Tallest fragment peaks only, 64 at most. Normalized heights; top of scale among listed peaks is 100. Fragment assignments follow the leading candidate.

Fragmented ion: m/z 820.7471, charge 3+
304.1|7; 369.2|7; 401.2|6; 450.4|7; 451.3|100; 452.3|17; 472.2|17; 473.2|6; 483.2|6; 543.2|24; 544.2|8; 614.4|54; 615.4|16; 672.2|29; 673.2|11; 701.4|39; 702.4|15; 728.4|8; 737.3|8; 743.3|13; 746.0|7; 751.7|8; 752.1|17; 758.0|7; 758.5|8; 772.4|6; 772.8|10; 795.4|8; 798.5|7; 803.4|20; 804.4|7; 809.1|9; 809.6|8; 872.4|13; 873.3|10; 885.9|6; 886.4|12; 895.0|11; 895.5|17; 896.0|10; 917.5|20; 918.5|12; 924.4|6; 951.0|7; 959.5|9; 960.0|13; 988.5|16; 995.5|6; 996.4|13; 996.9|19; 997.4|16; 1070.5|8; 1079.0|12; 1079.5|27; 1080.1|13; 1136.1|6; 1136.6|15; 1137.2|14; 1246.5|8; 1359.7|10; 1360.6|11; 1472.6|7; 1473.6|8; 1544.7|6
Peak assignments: {"b2": 304.1, "b3": 401.2, "y1": 451.3, "y1 iso1": 452.3, "b4": 472.2, "b4 iso1": 473.2, "b5": 543.2, "b5 iso1": 544.2, "y2": 614.4, "y2 iso1": 615.4, "b6": 672.2, "b6 iso1": 673.2, "y3": 701.4, "y3 iso1": 702.4, "b7": 743.3, "b14++": 772.8, "y11++": 795.4, "y4-H2O": 798.5, "b8": 872.4, "y13-H2O++": 885.9, "y13++": 895.5, "y5": 917.5, "y5 iso1": 918.5, "b17++": 924.4, "y14++": 960.0, "y6": 988.5, "b18-H2O++": 996.4, "y17++": 1079.5, "y18++": 1136.6, "b11": 1246.5, "b12": 1359.7, "b13": 1472.6}
Likeliest peptide: [Acetyl]-M[Oxidation]NPAAEAEFNILLATDSYK[TMTpro]
Conf.: 99%
PTMs: acetylation on the N-terminus, oxidation on M1 and a TMTpro tag on K19
Formula: C103[13C]7H171N23[15N]2O36S
Error: -0.8 ppm
Intensity explained: 65%
Bonds covered: 15 of 18
Protein match: Nicotinamide phosphoribosyltransferase (NAMPT, P43490)
Location: 1-19
Measured neutral mass: 2459.219 Da
Residues the ladder does not order: F9-I11, T15-D16

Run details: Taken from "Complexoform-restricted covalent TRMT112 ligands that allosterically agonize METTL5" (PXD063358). Source species: Homo sapiens. Chemical proteomic (activity-based protein profiling) study of bicyclopyrrolidine acrylamide stereoprobes to find proteins they engage stereoselectively in human cancer cells, leading to a TRMT112 ligand that acts only in the METTL5 complex. These runs are fractions of one TMT multiplex from protein-directed ABPP in Ramos cells pretreated with non-alkyne competitors or DMSO and then with stereomatched alkyne probes. Sample details: strain: Ramos; material: cells; extract: streptavidin enrichment of probe-labelled proteins (protein-directed ABPP); method: TMT multiplex, MS3, Orbitrap; multiplexed conditions: DMSO or competitors FWG-1A, FWG-1B, FWG-2A, FWG-2B (50 µM, 3 h) followed by alkyne probes FWG-3A, FWG-3B, FWG-4A, FWG-4B (10 µM, 1 h); fraction: 06. Proteolysis was carried out with trypsin. Ion dissociation was performed by CID. Fragment masses are of low resolution, good to about 0.5 m/z.